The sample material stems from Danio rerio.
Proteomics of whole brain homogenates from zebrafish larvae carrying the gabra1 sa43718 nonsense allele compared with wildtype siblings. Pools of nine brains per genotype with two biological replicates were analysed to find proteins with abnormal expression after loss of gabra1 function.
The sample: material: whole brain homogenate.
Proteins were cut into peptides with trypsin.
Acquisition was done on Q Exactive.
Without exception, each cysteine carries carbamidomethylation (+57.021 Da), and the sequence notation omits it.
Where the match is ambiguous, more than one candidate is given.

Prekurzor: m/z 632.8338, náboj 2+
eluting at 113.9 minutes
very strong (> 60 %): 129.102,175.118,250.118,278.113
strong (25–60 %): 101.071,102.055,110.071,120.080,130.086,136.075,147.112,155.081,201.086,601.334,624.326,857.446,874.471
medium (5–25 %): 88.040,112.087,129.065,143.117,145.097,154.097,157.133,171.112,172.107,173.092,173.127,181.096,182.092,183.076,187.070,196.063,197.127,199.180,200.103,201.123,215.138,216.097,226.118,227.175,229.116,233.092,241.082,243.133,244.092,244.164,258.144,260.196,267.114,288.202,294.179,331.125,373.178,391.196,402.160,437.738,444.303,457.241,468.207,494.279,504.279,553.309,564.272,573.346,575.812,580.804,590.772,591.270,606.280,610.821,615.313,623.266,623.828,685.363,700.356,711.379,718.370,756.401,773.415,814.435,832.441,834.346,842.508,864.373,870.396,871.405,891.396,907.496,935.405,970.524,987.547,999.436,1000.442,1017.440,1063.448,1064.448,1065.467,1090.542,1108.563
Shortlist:
#1 NYITAEELRR (99%)
Mods: none
Theoretical neutral mass: 1263.6571 Da
Precursor error: -3.2 ppm
Bonds covered: 7 of 9
Taxon: Danio rerio
Order taken from the database: A5-E6, L8-R9
Peak identities:
175.118,y1
444.303,y3
573.346,y4
773.415,y6
874.471,y7
437.738,y7^2+
987.547,y8
494.279,y8^2+
575.812,y9^2+
278.113,b2
391.196,b3
1090.542,b9
685.363,y5-NH3
756.401,y6-NH3
857.446,y7-NH3
970.524,y8-NH3
250.118,a2
623.828,parent-H2O^2+
624.326,parent-NH3^2+
102.055,imm E
112.087,imm R-NH3
136.075,imm Y